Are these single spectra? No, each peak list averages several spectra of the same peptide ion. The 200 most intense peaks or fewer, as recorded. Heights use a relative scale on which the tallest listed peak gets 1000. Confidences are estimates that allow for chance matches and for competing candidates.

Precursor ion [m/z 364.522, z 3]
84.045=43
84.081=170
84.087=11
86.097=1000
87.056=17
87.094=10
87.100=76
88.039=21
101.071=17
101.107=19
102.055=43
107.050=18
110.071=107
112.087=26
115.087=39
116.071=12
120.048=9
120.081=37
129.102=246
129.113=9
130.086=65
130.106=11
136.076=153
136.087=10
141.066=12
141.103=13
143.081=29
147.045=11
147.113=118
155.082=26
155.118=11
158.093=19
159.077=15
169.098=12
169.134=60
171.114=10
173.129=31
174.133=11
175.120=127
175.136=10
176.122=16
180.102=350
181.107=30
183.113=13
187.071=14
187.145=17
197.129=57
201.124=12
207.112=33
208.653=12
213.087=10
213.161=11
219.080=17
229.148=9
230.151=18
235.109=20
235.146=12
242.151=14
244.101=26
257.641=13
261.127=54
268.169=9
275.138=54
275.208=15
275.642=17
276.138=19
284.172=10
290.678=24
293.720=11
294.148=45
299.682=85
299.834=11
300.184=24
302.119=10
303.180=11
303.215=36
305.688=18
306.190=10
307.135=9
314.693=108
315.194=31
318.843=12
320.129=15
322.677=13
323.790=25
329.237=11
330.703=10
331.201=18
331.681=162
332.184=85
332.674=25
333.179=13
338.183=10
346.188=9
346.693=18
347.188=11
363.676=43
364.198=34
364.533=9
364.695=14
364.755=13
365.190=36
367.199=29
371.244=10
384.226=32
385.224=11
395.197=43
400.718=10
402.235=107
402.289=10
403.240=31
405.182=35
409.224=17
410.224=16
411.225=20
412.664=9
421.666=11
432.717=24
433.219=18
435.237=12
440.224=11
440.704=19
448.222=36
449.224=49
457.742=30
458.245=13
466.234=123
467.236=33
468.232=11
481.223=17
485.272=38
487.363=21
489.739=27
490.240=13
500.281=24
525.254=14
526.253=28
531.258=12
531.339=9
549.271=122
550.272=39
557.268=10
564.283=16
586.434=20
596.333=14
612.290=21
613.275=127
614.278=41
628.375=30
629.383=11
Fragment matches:
175.120,y1 +R
435.237,y3 +IM[Oxidation]
564.283,y4 +E
346.693,y5++ +K
432.717,y7++ +GD
489.739,y8++ +N
158.093,y1-NH3
371.244,y3-CH4SO
500.281,y4-CH4SO
628.375,y5-CH4SO
314.693,y5-CH4SO++
338.183,y5-NH3++
395.197,y6-H2O++
400.718,y7-CH4SO++
457.742,y8-CH4SO++
481.223,y8-NH3++
84.045,immonium E-H2O
84.081,immonium K-NH3
86.097,immonium L/I
87.056,immonium N
88.039,immonium D
101.107,immonium K
102.055,immonium E
112.087,immonium R-NH3
129.113,immonium R
87.100,immonium L/I iso1
176.122,y1 iso1
315.194,y5-CH4SO++ iso1
433.219,y7++ iso1
458.245,y8-CH4SO++ iso1
490.240,y8++ iso1
629.383,y5-CH4SO iso1
Candidates, best first:
#1 INGDKEIM[Oxidation]R (99%)
Modified residues: oxidation on M8
Chemical formula: C44H78N14O16S
Bonds covered: 6 of 8
From protein: Pyrimidine/purine nucleotide 5'-monophosphate nucleosidase (ppnN, P0ADR8)
Protein's organism: Escherichia coli

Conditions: Origin (species): Escherichia coli. Fragmentation technique: HCD.